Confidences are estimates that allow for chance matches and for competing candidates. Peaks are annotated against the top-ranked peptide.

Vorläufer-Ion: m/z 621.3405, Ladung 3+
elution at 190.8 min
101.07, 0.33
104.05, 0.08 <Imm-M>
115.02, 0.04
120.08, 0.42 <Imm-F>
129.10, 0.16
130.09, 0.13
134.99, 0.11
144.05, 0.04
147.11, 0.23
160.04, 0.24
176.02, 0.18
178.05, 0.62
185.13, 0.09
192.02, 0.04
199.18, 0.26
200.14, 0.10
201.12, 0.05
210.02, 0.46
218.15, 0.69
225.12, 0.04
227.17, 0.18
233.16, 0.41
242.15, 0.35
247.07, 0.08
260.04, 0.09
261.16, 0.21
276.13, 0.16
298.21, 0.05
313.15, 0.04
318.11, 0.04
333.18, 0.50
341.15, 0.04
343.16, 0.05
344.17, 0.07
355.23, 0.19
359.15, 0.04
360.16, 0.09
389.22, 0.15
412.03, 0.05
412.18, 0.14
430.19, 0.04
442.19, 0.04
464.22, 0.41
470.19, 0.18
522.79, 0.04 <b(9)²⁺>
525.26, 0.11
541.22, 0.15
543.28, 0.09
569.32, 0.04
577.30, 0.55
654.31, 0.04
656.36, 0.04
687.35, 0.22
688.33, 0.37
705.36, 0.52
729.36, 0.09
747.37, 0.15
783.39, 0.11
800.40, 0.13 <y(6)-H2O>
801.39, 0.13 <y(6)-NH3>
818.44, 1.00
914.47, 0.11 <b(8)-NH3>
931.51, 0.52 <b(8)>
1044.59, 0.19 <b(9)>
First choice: TEM(+15.99)GKVLRITFTFFR
Assignment confidence: less likely

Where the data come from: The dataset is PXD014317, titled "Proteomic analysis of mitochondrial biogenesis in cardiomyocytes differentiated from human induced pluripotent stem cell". Organisms in this study: Homo sapiens and Mus musculus. Experimental condition: material: heart; time: neonatal (postnatal day 1); extract: mitochondria-enriched protein extract. Enzyme: trypsin. Acquisition instrument: Q Exactive.